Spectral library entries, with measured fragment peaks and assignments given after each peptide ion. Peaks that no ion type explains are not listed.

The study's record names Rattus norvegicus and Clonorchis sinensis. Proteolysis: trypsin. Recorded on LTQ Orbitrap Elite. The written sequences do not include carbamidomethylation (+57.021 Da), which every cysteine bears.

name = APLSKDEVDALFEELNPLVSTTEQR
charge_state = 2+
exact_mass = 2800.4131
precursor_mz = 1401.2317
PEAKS
141.103 <878> [a2] 169.098 <999> [b2] 175.120 <736> [y1] 183.150 <463> [internal PL-CO] 198.124 <210> [internal SK-H2O] 211.144 <377> [internal PL] 216.136 <730> [internal SK] 245.077 <237> [internal DE] 264.171 <374> [b3-H2O] 282.182 <318> [b3]
286.151 <278> [y2-NH3] 298.177 <381> [internal PLS] 303.181 <790> [y2] 313.150 <188> [internal SKD-H2O] 325.187 <213> [internal LNP] 331.162 <336> [internal SKD] 369.217 <414> [b4] 497.311 <184> [b5] 533.269 <239> [y4] 594.324 <211> [b6-H2O]
612.333 <307> [b6] 634.311 <220> [y5] 721.353 <974> [y6] 741.375 <316> [b7] 820.418 <203> [y7] 955.472 <244> [b9] 1013.510 <328> [y9-NH3] 1030.564 <918> [y9] 1144.605 <440> [y10] 1257.679 <306> [y11]
1386.715 <363> [y12] 1515.778 <511> [y13] 1662.860 <768> [y14] 1775.909 <360> [y15] 1846.968 <688> [y16] 1961.944 <334> [y17]
Confidence: 0.99